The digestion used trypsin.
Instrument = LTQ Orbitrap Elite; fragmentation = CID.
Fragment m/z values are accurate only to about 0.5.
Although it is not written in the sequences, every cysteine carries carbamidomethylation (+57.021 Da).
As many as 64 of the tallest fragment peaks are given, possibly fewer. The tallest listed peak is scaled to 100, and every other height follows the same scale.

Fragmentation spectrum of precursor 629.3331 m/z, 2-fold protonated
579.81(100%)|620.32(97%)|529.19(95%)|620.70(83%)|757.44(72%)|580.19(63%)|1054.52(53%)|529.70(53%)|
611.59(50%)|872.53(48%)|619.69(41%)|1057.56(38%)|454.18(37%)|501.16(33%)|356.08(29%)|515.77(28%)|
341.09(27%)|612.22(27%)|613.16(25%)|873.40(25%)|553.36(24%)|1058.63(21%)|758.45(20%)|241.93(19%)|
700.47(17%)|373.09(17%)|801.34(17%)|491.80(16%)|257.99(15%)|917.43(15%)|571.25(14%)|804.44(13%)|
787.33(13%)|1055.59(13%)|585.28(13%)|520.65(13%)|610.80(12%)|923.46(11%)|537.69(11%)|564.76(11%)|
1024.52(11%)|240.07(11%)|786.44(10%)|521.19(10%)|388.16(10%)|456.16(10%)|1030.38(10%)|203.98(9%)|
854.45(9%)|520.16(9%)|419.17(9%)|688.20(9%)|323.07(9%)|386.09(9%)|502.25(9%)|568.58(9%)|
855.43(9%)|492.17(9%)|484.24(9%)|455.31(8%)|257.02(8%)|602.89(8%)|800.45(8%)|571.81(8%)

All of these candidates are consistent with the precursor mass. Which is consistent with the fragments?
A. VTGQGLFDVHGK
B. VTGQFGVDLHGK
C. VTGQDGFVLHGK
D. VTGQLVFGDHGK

Candidate C. Tally of matched b and y ions: 11 for A, 13 for B, 16 for C and 12 for D.

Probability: 0.99
Marked peaks: 341.09 (y3+) | 454.18 (y4+) | 553.36 (y5+) | 700.47 (y6+) | 757.44 (y7+) | 872.53 (y8+) | 1057.56 (y10+) | 529.19 (y10++) | 579.81 (y11++) | 386.09 (b4+) | 501.16 (b5+) | 804.44 (b8+) | 917.43 (b9+) | 1054.52 (b10+) | 854.45 (y8-H2O+) | 240.07 (b3-H2O+) | 484.24 (b5-NH3+) | 688.20 (b7-NH3+) | 786.44 (b8-H2O+) | 787.33 (b8-NH3+) | 620.32 (prec-H2O++) | 455.31 (y4+ isotope) | 502.25 (b5+ isotope) | 758.45 (y7+ isotope) | 873.40 (y8+ isotope) | 1055.59 (b10+ isotope) | 1058.63 (y10+ isotope)